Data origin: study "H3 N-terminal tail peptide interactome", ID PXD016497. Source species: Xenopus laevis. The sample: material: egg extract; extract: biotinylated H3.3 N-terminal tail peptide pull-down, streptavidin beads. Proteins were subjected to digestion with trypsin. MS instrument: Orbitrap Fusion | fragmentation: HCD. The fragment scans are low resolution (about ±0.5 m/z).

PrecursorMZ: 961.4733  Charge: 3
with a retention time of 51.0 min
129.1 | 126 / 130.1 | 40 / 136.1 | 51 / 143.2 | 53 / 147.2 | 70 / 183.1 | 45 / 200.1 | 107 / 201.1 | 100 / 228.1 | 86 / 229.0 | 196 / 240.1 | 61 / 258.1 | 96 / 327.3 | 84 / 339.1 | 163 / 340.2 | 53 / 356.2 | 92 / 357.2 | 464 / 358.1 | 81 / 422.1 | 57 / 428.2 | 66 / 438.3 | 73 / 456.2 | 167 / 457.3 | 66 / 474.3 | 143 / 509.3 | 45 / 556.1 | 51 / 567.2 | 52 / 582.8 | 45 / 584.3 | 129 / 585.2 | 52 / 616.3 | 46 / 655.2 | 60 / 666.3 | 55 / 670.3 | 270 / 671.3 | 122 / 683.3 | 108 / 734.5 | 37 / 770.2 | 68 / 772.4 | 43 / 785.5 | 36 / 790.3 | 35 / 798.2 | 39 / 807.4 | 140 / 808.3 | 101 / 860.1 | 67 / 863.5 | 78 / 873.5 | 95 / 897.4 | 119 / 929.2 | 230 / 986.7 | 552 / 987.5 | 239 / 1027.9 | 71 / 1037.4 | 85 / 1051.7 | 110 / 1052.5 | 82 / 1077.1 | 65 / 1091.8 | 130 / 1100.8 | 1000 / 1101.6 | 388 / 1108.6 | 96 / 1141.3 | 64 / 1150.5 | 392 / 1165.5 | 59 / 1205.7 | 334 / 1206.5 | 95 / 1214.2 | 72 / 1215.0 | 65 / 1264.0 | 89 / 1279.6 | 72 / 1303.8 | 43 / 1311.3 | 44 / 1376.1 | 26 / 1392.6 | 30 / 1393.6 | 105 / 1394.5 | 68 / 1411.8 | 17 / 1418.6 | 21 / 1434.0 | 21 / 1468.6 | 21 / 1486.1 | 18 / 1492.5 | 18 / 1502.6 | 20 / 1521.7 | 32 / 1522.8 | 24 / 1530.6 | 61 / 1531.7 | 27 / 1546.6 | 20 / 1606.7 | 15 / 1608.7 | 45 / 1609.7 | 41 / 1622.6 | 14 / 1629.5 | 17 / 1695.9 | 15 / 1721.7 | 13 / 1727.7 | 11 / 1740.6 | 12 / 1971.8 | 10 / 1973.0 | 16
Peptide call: VEQVQVPMPEHSELEIDDHPVAQQK
How sure: 99%
Mods: none
Elemental formula: C124H196N34O43S
Calculated monoisotopic mass: 2881.3916 Da
Error: +2.2 ppm
Bonds covered: 18 of 24
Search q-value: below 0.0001
Species: Xenopus laevis
Residues whose order the peaks leave open: V1-E2, P9-E10, P20-V21, A22-Q24
Fragment annotation:
mz,ion
1100.8,y19^2
986.7,y17^2
357.2,b3
1150.5,y10
670.3,y6
229.0,b2
456.2,b4 or y4-H2O
339.1,b3-H2O
474.3,y4
807.4,y7
584.3,b5
129.1,y1-H2O or y2-H2O^2
671.3,y6 isotope
1051.7,y18^2
683.3,b6
258.1,y2-NH3
873.5,y15^2
1264.0,y22^2
1037.4,y9
358.1,b3 isotope
1214.2,y21^2
1279.6,y11
147.2,y1
428.2,a4
666.3,b6-NH3
567.2,b5-NH3
585.2,b5 isotope
1608.7,y14
1609.7,y14 isotope
790.3,y7-NH3
1521.7,y13
1392.6,y12
1522.8,y13 isotope
1971.8,y17